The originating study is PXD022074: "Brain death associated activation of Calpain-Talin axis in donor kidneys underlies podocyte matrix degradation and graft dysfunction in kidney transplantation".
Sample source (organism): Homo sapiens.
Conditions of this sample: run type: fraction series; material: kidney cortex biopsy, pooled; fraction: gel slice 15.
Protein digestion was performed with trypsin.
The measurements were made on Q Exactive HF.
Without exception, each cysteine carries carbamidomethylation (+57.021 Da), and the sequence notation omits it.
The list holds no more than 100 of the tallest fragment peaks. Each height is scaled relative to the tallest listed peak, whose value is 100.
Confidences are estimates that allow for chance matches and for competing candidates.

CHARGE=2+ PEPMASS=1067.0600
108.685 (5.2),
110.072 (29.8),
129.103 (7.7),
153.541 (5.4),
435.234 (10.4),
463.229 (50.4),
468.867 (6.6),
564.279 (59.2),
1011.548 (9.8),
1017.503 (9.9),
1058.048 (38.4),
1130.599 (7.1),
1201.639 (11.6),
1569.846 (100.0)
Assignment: unknown
Precursor neutral mass: 2132.105 Da